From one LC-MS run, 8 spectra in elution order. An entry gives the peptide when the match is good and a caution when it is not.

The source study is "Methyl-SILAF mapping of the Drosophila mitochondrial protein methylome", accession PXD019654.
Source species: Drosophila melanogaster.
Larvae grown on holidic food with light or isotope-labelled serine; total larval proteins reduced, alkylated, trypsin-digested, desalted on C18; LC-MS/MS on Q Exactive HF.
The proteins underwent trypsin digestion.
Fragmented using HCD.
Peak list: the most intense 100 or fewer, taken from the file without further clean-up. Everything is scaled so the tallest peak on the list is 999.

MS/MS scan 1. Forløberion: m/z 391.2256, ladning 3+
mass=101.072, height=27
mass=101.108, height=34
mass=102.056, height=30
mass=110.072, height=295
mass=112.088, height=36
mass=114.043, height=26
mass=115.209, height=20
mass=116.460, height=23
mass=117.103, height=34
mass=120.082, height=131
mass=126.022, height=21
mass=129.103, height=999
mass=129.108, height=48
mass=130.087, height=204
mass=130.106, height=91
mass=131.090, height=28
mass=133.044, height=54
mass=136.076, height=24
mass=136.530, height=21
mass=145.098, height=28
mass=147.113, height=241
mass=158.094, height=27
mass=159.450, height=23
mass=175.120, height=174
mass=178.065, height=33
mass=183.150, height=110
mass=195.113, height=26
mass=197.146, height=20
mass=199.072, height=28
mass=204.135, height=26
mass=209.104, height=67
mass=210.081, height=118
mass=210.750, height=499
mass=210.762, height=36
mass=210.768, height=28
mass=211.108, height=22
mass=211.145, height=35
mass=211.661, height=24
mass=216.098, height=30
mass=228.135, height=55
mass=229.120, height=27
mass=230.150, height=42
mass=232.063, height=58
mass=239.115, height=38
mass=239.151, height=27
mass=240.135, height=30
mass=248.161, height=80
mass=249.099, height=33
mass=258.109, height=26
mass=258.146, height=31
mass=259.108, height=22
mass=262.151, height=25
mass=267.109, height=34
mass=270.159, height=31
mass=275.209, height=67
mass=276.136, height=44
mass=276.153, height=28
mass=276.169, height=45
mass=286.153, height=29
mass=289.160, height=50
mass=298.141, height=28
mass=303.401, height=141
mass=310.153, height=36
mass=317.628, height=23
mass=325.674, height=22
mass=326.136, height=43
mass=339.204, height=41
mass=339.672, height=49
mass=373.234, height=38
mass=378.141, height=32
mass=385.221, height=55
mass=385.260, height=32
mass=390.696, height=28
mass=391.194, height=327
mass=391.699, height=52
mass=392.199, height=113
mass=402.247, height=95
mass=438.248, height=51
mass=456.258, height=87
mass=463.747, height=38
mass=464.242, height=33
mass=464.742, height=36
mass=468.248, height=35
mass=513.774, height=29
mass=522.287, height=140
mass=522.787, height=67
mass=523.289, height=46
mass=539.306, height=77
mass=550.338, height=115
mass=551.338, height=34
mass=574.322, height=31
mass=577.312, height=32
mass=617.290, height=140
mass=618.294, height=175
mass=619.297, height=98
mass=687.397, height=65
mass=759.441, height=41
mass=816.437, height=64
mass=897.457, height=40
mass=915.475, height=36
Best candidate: KVQEHFQKK
Probability correct: 95%
Monoisotopic mass: 1170.6509 Da
Bond coverage: 6 of 8
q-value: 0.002
Annotated peaks: 101.072 imm. Q | 101.108 a1 | 102.056 imm. E | 110.072 imm. H | 120.082 imm. F | 129.103 y1-H2O | 130.087 y1-NH3 | 130.106 y1-H2O 13C | 131.090 y1-NH3 13C | 147.113 y1 | 211.145 b2-NH3 | 275.209 y2 | 339.204 b3-NH3 | 385.221 precursor-H2O^3 | 385.260 y3-H2O | 463.747 y7-H2O^2 | 464.242 y7-NH3^2 | 464.742 y7-NH3^2 13C | 468.248 b4-NH3 | 513.774 y8-NH3^2 | 522.287 y8^2 | 522.787 y8^2 13C | 523.289 y8^2 13C2 | 550.338 y4 | 551.338 y4 13C | 687.397 y5 | 816.437 y6 | 897.457 b7

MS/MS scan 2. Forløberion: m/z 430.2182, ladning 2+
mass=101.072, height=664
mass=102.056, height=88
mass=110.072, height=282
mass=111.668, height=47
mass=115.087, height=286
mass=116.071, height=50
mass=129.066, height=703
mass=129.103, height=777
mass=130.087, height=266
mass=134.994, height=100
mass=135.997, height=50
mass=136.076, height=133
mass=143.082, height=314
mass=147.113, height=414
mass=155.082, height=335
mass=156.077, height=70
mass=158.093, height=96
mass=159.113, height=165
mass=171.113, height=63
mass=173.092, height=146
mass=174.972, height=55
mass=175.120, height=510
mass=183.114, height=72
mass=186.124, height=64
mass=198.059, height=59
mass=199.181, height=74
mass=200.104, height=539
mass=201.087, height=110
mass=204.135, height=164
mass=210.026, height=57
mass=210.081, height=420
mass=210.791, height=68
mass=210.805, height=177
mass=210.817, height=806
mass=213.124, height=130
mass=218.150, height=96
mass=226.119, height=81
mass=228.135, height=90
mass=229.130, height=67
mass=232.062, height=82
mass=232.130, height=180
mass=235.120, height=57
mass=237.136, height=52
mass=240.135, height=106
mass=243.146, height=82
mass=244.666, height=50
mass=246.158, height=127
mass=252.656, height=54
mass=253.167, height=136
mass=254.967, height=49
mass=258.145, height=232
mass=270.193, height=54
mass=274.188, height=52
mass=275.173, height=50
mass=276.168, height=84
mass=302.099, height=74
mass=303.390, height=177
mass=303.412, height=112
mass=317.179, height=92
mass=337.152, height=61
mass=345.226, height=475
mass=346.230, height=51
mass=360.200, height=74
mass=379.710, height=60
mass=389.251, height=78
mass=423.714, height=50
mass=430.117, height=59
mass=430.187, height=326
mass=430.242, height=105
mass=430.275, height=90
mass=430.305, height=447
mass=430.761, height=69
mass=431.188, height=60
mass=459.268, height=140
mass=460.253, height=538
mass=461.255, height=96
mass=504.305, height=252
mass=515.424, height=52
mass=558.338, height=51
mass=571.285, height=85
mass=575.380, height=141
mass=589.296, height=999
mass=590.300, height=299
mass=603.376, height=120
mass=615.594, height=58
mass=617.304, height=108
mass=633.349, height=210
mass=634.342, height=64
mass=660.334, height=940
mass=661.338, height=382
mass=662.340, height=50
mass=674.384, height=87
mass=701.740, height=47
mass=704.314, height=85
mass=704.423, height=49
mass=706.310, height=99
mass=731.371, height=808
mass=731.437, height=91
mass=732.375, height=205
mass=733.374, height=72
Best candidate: none found

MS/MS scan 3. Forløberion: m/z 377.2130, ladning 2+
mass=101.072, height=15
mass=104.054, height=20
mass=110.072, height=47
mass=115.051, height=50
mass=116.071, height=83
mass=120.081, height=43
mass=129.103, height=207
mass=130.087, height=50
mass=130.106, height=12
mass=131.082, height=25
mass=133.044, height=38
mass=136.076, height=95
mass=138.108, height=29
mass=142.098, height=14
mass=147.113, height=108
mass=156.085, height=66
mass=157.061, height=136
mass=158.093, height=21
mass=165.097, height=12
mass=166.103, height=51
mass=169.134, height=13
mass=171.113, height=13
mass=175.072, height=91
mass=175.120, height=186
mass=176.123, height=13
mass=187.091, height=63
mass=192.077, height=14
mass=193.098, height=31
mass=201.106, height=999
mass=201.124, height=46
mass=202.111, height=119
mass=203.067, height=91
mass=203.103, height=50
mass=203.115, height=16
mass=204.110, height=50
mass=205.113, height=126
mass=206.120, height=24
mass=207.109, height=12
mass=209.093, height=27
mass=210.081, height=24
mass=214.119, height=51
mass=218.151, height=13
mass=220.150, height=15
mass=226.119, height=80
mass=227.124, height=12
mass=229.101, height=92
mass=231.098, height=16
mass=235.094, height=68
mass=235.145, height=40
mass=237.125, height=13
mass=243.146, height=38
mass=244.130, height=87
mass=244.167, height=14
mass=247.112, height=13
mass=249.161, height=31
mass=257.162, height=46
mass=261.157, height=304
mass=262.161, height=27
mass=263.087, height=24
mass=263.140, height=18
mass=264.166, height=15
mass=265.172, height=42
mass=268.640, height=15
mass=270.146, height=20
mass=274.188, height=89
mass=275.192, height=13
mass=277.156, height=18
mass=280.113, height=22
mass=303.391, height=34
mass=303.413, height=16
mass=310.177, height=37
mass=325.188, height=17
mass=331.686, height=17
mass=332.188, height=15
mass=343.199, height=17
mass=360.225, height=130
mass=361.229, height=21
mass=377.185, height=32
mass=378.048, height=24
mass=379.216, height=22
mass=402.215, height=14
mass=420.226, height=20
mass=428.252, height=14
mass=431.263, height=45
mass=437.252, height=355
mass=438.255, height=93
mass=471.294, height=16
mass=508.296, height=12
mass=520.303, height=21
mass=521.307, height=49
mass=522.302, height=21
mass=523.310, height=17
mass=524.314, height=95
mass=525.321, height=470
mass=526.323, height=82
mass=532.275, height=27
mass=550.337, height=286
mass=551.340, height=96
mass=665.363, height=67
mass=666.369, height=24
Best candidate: no reliable match

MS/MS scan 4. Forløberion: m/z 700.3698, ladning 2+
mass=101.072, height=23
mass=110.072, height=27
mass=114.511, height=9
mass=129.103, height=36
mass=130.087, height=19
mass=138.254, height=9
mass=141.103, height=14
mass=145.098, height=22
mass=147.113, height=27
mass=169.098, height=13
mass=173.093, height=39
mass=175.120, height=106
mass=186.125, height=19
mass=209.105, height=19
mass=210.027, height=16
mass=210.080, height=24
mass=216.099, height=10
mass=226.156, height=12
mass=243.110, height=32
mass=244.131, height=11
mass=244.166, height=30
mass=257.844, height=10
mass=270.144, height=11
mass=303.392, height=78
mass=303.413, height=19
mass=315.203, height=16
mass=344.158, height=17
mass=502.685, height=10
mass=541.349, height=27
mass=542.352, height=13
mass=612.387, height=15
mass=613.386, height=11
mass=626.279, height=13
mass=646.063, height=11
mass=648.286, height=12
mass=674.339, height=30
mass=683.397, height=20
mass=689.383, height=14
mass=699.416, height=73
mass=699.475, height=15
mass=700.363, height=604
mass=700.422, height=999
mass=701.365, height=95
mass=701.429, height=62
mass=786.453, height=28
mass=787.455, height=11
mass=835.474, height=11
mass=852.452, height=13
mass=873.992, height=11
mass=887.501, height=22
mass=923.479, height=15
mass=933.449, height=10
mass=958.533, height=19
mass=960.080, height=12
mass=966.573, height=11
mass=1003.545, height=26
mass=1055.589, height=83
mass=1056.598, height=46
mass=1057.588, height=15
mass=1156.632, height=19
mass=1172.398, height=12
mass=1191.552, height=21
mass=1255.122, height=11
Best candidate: unidentified

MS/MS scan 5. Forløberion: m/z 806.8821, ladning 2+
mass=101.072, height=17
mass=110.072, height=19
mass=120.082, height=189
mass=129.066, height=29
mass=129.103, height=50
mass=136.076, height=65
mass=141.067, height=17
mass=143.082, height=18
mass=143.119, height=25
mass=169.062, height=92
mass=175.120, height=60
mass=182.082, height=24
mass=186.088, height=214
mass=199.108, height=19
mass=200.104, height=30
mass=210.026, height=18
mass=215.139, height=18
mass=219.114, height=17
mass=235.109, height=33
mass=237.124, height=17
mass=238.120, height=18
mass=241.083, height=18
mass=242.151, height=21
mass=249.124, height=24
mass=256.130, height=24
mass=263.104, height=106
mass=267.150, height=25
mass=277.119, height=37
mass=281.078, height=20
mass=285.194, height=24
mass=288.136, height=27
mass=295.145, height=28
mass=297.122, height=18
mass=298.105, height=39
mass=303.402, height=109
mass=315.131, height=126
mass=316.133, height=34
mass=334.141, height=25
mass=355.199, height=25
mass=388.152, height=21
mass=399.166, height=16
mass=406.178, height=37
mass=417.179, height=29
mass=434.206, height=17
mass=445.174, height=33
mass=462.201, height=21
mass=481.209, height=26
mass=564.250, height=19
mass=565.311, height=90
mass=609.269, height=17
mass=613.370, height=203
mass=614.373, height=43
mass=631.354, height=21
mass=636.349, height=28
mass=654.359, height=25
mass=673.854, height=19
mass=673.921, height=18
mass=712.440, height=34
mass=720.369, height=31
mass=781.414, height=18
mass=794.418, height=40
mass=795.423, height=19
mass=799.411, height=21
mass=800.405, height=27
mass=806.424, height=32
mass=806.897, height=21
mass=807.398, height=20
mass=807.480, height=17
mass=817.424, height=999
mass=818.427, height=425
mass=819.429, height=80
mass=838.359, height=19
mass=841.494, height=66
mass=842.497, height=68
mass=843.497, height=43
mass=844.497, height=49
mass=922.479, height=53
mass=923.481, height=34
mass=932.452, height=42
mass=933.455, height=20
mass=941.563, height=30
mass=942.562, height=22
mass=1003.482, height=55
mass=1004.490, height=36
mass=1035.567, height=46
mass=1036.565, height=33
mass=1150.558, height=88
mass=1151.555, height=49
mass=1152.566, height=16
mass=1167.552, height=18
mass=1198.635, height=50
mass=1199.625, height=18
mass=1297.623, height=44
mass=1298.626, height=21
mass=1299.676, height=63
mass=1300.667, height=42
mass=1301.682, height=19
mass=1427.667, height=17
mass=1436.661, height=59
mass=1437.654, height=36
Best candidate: GQEFFADPPRVDAY via the M+1 peak
Probability correct: 90%
Monoisotopic mass: 1610.7365 Da
Bond coverage: 8 of 13
Annotated peaks: 101.072 imm. Q | 120.082 imm. F | 136.076 imm. Y | 169.062 b2-NH3 | 182.082 y1 | 186.088 b2 | 219.114 internal FA | 235.109 y2-H2O | 249.124 internal EF-CO | 267.150 internal FF-CO | 277.119 internal EF | 295.145 internal FF | 297.122 b3-H2O | 298.105 b3-NH3 | 315.131 b3 | 316.133 b3 13C | 334.141 internal FAD | 434.206 a4 | 445.174 b4-NH3 | 462.201 b4 | 481.209 internal FFAD | 565.311 internal PPRVD | 609.269 b5 | 636.349 internal PPRVDA | 720.369 y6 | 799.411 y7-H2O | 800.405 y7-NH3 | 817.424 y7 | 818.427 y7 13C | 819.429 y7 13C2 | 932.452 y8 | 933.455 y8 13C | 1003.482 y9 | 1004.490 y9 13C | 1150.558 y10 | 1151.555 y10 13C | 1152.566 y10 13C2 | 1297.623 y11 | 1298.626 y11 13C

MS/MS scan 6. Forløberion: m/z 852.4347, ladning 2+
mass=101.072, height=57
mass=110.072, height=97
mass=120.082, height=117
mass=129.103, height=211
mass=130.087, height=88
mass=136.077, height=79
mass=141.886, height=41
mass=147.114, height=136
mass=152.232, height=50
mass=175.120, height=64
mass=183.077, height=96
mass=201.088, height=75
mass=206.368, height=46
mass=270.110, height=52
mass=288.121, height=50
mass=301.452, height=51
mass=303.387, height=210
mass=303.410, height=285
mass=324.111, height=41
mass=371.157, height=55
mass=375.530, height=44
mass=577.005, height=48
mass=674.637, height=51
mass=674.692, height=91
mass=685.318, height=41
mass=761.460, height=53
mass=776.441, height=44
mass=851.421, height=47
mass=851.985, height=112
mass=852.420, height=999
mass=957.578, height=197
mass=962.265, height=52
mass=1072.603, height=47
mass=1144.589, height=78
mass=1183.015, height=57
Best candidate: (ac)-SASTDQDPVELMLKK
Probability correct: 90%
Monoisotopic mass: 1702.8448 Da
Bond coverage: 6 of 14
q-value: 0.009
Source protein: Uncharacterized protein, isoform A (Dmel\CG44194, A0A0B4KFX0)
Annotated peaks: 101.072 imm. Q | 129.103 y1-H2O | 130.087 y1-NH3 | 147.114 y1 | 183.077 b2-H2O | 201.088 b2 | 270.110 b3-H2O | 288.121 b3 | 371.157 b4-H2O | 761.460 y6 | 957.578 y8 | 1072.603 y9

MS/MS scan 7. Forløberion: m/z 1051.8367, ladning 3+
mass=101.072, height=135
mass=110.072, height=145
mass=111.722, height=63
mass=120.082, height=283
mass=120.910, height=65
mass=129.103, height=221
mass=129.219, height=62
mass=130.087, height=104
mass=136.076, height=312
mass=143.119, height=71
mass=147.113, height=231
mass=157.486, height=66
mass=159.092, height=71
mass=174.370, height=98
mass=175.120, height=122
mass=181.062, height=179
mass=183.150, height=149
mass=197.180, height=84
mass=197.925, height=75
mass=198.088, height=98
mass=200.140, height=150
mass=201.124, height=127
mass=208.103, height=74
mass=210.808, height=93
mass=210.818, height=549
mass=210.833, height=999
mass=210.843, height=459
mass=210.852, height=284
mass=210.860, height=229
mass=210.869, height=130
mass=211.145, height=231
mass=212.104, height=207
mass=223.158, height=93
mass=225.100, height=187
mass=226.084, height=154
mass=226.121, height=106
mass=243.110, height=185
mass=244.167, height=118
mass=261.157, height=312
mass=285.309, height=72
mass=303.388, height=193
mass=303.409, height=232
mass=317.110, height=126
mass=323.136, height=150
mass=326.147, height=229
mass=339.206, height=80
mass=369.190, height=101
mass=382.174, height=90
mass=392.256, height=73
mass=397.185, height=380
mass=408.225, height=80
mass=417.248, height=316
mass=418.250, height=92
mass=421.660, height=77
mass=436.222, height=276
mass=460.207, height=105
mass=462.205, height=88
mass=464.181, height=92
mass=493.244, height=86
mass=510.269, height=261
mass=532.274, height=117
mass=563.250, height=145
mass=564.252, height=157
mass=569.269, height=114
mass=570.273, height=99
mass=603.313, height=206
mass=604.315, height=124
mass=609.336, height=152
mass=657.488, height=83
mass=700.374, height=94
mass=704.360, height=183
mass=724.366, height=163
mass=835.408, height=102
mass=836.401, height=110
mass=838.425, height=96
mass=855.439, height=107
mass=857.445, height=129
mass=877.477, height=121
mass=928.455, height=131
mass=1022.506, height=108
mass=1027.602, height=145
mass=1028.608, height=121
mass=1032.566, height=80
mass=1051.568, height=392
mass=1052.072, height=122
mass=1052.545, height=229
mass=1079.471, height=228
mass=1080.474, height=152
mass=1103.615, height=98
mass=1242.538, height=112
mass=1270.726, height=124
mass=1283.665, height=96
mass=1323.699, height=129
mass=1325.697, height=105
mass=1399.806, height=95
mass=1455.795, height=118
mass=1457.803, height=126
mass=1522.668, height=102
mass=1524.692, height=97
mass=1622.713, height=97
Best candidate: unknown

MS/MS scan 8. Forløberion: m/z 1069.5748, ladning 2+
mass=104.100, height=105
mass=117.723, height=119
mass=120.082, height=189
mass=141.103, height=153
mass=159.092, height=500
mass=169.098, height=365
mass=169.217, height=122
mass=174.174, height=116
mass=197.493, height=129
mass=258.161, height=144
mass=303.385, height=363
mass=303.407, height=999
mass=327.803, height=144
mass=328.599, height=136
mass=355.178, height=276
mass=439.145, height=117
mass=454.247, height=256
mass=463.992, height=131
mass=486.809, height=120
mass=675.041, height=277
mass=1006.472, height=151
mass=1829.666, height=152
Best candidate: no reliable match